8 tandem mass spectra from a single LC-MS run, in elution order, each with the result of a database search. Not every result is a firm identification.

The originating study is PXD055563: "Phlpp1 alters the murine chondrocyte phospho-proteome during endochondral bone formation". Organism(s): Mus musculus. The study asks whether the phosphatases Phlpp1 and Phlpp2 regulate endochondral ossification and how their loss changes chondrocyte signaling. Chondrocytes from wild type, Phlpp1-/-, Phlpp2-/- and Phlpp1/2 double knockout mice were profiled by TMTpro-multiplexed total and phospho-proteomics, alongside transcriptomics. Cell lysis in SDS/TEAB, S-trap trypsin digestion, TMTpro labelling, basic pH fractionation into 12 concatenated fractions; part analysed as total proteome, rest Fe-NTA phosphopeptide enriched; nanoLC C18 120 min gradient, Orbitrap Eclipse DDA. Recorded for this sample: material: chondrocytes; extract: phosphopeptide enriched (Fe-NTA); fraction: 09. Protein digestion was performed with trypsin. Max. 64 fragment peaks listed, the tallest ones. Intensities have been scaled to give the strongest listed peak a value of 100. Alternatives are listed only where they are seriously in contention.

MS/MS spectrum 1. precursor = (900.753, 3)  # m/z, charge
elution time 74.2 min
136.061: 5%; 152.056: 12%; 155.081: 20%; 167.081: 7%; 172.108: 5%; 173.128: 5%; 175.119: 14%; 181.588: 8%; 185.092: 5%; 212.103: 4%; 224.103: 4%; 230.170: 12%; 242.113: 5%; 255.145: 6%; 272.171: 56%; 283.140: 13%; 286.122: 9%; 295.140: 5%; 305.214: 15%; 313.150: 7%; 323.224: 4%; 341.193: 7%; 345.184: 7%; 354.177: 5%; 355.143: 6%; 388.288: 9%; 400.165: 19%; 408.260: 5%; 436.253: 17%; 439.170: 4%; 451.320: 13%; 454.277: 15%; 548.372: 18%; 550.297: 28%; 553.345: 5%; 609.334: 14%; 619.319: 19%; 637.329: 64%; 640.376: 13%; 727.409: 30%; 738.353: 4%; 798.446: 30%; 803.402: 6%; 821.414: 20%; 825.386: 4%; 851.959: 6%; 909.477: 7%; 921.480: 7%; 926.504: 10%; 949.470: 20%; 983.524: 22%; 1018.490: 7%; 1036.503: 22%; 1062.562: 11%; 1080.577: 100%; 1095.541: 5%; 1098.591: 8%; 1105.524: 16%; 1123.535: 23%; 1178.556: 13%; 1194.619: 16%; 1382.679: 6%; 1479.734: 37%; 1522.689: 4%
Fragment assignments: y11-H3PO4 = 1080.58, b3 = 637.33, y2 = 272.17, y15-H3PO4 = 1479.73, y7-H3PO4 = 727.41, y8-H3PO4 = 798.45, b2 = 550.30, b8 = 1123.54, y10-H3PO4 = 983.52, b7 = 1036.50, b6 = 949.47, int PG = 155.08, b5 = 821.41, int PGMN = 400.17, b3-H2O = 619.32, b1 = 436.25, b8-H2O = 1105.52, y12-H3PO4 = 1194.62, y4-H3PO4 = 454.28, whole tag = 305.21, y1 = 175.12, a3 = 609.33, int PGQ = 283.14, y6-H3PO4 = 640.38, y11 = 1178.56, y9-H3PO4 = 926.50, int PGM = 286.12, b7-H2O = 1018.49, int SP-H2O = 167.08, int PSQ = 313.15, y3-H3PO4 = 341.19, a6 = 921.48, y14-H3PO4 = 1382.68, y2-NH3 = 255.15, b5-H2O = 803.40, int PSQ-H2O = 295.14, int SP = 185.09, int PGQA = 354.18, a8 = 1095.54, y5-H3PO4 = 553.35, int SPG = 242.11, a1 = 408.26, y7 = 825.39, y6 = 738.35, int SPG-H2O = 224.10, b12 = 1522.69, int NP = 212.10, y3 = 439.17
Match: [TMTpro]-MNSPSQSSPGMNPGQASSVLS[Phospho]PR - confident, 99%
Formula: C101[13C]7H180N31[15N]2O41PS2
Calculated mass: 2699.2369 Da
Stretches of unproven order: P4-S5, P9-N12, P13-A16, S18-L20

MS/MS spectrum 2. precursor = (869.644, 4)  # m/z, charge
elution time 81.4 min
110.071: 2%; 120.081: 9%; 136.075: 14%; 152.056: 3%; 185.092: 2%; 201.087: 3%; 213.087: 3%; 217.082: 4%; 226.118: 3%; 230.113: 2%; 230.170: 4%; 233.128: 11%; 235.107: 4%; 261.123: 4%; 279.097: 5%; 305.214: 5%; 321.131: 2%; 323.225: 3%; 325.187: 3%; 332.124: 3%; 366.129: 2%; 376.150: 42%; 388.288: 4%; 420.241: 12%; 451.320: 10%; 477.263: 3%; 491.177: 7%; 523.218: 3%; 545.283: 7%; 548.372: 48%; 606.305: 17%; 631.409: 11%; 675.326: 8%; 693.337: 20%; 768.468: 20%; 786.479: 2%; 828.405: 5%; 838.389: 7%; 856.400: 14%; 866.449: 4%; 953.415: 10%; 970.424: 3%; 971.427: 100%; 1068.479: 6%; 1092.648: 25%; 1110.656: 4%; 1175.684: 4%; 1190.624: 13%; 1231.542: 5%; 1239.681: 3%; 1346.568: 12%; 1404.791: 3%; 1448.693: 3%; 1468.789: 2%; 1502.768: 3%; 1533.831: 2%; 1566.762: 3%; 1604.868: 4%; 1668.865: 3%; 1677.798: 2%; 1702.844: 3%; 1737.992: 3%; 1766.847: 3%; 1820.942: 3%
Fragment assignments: b6 = 971.43, y2 = 548.37, int YDP = 376.15, y7-H3PO4 = 1092.65, y4-H3PO4 = 768.47, b4 = 693.34, b3 = 606.31, b5 = 856.40, immonium Y = 136.08, y7 = 1190.62, b9 = 1346.57, b1 = 420.24, int PY-CO = 233.13, y3-H3PO4 = 631.41, b6-H2O = 953.42, y1 = 451.32, immonium F = 120.08, b4-H2O = 675.33, int DPYD = 491.18, b5-H2O = 838.39, b7 = 1068.48, a5 = 828.41, whole tag = 305.21, b8 = 1231.54, int YD = 279.10, y4 = 866.45, int FS = 235.11, int PY = 261.12, int ES = 217.08, int PYDF = 523.22, int PQ = 226.12, b2 = 477.26, y10 = 1566.76, y12-CH4SO = 1702.84, int PQV = 325.19, y12-H3PO4 = 1668.87, int DP = 213.09, y8-H3PO4 = 1239.68, y10-CH4SO = 1502.77, y9-NH3 = 1448.69, int EA = 201.09, y12 = 1766.85, int SYD = 366.13, int DP-CO = 185.09, int TQ = 230.11, y10-H3PO4 = 1468.79, immonium H = 110.07, y11-H2O = 1677.80
Match: [TMTpro]-DGESYDPYDFSEAETQM[Oxidation]PQVHT[Phospho]PK[TMTpro] - confident, 99%
Formula: C136[13C]14H222N31[15N]4O55PS
Calculated mass: 3474.5460 Da
Stretches of unproven order: F10-E12, A13-E14, T15-M17, P18-V20, H21-T22

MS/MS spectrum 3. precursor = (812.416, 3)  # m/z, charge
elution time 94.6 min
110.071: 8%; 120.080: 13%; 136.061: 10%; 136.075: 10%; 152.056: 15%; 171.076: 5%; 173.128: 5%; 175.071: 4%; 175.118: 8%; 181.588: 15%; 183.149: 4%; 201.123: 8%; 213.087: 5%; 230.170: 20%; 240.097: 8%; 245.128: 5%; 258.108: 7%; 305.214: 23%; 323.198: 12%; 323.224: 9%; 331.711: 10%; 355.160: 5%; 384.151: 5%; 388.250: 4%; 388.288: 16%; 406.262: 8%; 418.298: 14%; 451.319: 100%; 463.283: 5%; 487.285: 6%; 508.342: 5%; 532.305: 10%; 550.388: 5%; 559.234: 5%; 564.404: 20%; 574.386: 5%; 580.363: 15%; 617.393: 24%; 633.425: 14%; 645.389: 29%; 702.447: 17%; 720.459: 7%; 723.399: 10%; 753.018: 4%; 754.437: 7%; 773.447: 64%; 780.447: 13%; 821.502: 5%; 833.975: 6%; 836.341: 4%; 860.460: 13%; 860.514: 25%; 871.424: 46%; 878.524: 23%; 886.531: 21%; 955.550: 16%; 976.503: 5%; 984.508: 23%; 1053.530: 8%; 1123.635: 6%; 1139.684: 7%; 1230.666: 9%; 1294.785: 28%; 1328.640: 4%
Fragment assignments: y1 = 451.32, b5-H3PO4 = 773.45, b5 = 871.42, b4-H3PO4 = 645.39, whole tag = 305.21, y6-H3PO4 = 878.52, b6 = 984.51, b6-H3PO4 = 886.53, y2 = 564.40, y3-H3PO4 = 633.43, b3-H3PO4 = 532.31, b7-H2O = 1053.53, int LS = 201.12, b1 = 406.26, y4-H3PO4 = 720.46, int LS-CO = 173.13, y6 = 976.50, y5-H3PO4 = 821.50, b2 = 463.28, b10-H2O = 1328.64, int SS = 175.07
Match: [TMTpro]-TGS[Phospho]LQLSSTSIGTSS[Phospho]LK[TMTpro] - fairly confident, 90%; else [TMTpro]-TGS[Phospho]LQLSSTSIGTS[Phospho]SLK[TMTpro] - doubtful, 10%
Formula: C85[13C]14H175N21[15N]4O40P2
Calculated mass: 2434.2254 Da
Stretches of unproven order: S3-Q5, S7-I11, G12-S15

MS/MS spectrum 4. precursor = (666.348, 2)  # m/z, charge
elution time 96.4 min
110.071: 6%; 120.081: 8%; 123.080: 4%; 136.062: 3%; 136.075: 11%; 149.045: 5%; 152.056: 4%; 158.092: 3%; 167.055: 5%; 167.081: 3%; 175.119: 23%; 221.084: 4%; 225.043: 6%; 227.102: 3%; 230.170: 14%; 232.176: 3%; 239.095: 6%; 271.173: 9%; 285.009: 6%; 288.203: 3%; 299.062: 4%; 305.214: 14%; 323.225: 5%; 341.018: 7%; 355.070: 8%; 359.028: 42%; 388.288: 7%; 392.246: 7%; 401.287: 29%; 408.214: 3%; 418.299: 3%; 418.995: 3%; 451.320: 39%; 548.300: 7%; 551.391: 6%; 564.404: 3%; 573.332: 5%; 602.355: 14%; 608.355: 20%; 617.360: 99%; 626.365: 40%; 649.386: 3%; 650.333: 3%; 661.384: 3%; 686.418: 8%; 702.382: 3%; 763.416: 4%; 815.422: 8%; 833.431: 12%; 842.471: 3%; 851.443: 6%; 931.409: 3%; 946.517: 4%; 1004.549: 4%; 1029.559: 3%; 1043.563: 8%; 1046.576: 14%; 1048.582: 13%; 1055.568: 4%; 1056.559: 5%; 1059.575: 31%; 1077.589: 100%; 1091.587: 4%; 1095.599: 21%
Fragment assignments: p-H3PO4++ = 617.36, y3 = 401.29, y1 = 175.12, whole tag = 305.21, b6-H3PO4 = 833.43, y2-NH3 = 271.17, y6 = 686.42, b3-H3PO4 = 548.30, b1 = 392.25, y5 = 573.33, b7-H3PO4 = 946.52, y8-H3PO4 = 842.47, y1-NH3 = 158.09, y2 = 288.20, b6 = 931.41, b4-H3PO4 = 661.38
Match: [TMTpro]-SSS[Phospho]LGDLLR - tentative, 55%; else [TMTpro]-SS[Phospho]SLGDLLR - tentative, 40%

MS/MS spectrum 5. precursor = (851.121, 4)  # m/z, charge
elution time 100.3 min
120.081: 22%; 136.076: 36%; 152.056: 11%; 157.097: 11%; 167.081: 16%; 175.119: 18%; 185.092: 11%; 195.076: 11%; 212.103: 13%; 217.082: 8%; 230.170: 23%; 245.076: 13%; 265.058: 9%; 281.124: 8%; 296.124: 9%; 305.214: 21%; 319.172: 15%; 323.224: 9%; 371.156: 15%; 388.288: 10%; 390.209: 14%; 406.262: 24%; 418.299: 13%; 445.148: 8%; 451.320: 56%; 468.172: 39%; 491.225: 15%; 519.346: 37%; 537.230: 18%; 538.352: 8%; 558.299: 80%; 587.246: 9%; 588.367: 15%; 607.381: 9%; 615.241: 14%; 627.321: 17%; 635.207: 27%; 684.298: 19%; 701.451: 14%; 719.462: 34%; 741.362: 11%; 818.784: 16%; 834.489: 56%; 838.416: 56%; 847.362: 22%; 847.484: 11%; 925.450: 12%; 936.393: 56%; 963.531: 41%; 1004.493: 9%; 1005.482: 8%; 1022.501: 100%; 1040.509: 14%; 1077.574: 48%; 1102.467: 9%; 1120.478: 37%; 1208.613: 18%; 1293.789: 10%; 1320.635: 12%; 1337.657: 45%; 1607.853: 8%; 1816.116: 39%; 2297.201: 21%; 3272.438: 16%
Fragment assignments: y11-H3PO4 = 1022.50, y6 = 558.30, y9-H3PO4 = 838.42, y9 = 936.39, b5 = 834.49, b7 = 1077.57, b9 = 1337.66, b6 = 963.53, y11 = 1120.48, b2 = 519.35, immonium Y = 136.08, b4 = 719.46, int PS[Phospho]PTGD = 635.21, b1 = 406.26, immonium F = 120.08, whole tag = 305.21, y1 = 175.12, b8 = 1208.61, y7-H3PO4 = 627.32, int PS-H2O = 167.08, int PTGD = 371.16, b3-H2O = 588.37, y3 = 319.17, y4 = 390.21, b4-H2O = 701.45, int DE = 245.08, int PN = 212.10, b9-NH3 = 1320.64, y10-H3PO4 = 925.45, int PS-CO = 157.10, int PS = 185.09, y8-H3PO4 = 741.36, int PS[Phospho] = 265.06, y11-H2O = 1102.47, int DE-CO = 217.08
Match: [TMTpro]-TISIDENMEPS[Phospho]PTGDFYPSPNS[Phospho]PAAGSR - leaning, 80%; else [TMTpro]-TISIDENMEPSPT[Phospho]GDFYPSPNS[Phospho]PAAGSR - doubtful, 10%; else [TMTpro]-TISIDENMEPSPTGDFY[Phospho]PSPNS[Phospho]PAAGSR - doubtful, 5%

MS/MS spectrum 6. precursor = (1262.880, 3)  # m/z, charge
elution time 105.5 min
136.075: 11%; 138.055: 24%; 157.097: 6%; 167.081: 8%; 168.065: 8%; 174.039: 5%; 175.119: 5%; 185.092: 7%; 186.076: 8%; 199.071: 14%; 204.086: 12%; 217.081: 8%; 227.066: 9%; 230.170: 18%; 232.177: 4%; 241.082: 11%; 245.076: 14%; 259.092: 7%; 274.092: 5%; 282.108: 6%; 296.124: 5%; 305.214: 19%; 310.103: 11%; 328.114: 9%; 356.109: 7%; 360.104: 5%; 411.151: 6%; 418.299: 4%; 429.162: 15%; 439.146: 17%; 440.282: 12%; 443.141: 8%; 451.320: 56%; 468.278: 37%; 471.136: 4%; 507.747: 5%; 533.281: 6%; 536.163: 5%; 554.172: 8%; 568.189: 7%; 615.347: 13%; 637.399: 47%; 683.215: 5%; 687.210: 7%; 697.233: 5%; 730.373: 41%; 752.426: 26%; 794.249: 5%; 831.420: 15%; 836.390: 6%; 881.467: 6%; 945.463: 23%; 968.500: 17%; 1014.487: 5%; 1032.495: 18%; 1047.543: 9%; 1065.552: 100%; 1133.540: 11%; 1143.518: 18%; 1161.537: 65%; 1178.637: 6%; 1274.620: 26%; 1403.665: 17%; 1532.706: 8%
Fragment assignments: y6 = 1065.55, b7 = 1161.54, y1 = 451.32, y2 = 637.40, b3 = 730.37, b1 = 468.28, y3 = 752.43, b8 = 1274.62, b5 = 945.46, whole tag = 305.21, b6 = 1032.50, b7-H2O = 1143.52, b9 = 1403.67, y5 = 968.50, b4 = 831.42, int PSED = 429.16, int DT-H2O = 199.07, int ED = 245.08, b2 = 615.35, a1 = 440.28, immonium Y = 136.08, a7 = 1133.54, int EE-H2O = 241.08, y6-H2O = 1047.54, int ED-H2O = 227.07, int PS-H2O = 167.08, b10 = 1532.71, int DT = 217.08, int PS = 185.09, int EE = 259.09, int PS-CO = 157.10, y6++ = 533.28, y7 = 1178.64, y4 = 881.47, b6-H2O = 1014.49, int DED = 360.10
Match: [TMTpro]-YFDTNSEIEEES[Phospho]EEDEDYIPSEDWK[TMTpro] - leaning, 75%; else [TMTpro]-YFDTNSEIEEESEEDEDY[Phospho]IPSEDWK[TMTpro] - doubtful, 20%

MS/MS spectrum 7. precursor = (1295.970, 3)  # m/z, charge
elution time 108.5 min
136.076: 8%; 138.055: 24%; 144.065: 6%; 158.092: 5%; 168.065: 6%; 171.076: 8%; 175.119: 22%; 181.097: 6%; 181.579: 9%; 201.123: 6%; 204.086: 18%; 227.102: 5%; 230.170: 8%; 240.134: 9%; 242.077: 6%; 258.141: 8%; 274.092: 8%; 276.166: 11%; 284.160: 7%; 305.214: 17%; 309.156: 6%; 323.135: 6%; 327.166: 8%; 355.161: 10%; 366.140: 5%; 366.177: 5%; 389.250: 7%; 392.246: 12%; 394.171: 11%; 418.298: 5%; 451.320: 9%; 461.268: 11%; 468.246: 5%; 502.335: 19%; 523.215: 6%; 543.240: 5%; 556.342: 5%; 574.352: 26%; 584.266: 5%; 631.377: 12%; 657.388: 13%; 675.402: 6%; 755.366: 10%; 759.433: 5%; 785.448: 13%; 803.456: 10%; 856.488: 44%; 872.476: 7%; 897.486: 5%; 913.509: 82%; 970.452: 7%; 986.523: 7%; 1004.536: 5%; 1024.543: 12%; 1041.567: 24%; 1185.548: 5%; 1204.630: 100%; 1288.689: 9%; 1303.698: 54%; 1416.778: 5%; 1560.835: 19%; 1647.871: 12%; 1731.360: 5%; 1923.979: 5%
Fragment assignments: y11 = 1204.63, y9 = 913.51, y12 = 1303.70, y8 = 856.49, b3-H3PO4 = 574.35, y10 = 1041.57, y1 = 175.12, y4 = 502.34, y15 = 1560.84, whole tag = 305.21, y10-NH3 = 1024.54, y5 = 631.38, y16 = 1647.87, b1 = 392.25, y2 = 276.17, b2-H3PO4 = 461.27, int PGAE = 355.16, b5-H3PO4 = 803.46, b4-H2O = 755.37, immonium Y = 136.08, y3 = 389.25, b6-H2O = 970.45, b4-H3PO4 = 675.40, int SL = 201.12, b7-H3PO4 = 1004.54, y13 = 1416.78, b8-H2O = 1185.55, y1-NH3 = 158.09, int PGAEL = 468.25, y7 = 759.43
Match: [TMTpro]-SS[Phospho]LTQSNTSLGSDSTLSSTSGSLVYQGPGAELLTR - fairly confident, 95%
Formula: C153[13C]7H267N42[15N]2O65P
Calculated mass: 3884.8853 Da
Stretches of unproven order: S2-T19, G21-S22, G29-A30

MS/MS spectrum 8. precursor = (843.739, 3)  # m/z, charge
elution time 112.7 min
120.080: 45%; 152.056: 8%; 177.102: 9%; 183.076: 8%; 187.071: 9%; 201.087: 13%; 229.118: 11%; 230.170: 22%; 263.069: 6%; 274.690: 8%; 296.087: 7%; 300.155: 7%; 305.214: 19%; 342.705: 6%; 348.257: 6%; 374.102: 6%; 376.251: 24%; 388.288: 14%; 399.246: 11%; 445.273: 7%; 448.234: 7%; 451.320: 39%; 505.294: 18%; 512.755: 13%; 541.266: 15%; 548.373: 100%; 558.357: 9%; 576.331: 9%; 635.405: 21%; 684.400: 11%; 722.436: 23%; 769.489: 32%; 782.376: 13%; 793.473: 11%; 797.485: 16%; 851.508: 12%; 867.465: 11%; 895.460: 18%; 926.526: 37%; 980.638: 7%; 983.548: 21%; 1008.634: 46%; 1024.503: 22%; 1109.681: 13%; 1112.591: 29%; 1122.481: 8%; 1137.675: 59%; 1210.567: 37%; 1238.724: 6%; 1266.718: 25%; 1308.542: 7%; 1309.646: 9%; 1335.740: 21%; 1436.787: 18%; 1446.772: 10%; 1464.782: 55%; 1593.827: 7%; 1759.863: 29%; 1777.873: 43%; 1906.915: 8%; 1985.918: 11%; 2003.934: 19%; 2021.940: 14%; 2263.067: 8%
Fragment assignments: y2 = 548.37, y1 = 451.32, b9-H3PO4 = 1210.57, b1 = 376.25, y4 = 722.44, b7-H3PO4 = 1024.50, y3 = 635.41, whole tag = 305.21, b6-H3PO4 = 895.46, b5-H3PO4 = 782.38, y5 = 793.47, b10-H3PO4 = 1309.65, b3-H3PO4 = 558.36, y2++ = 274.69, b7 = 1122.48, b2-H3PO4 = 445.27, b9 = 1308.54, int LEG = 300.16, a1 = 348.26
Match: [TMTpro]-AS[Phospho]LGS[Phospho]LEGEVEAEASSPK[TMTpro] - confident, 99%
Formula: C89[13C]14H173N21[15N]4O43P2
Calculated mass: 2528.1945 Da
Stretches of unproven order: S2-E7, G8-E9, V10-E13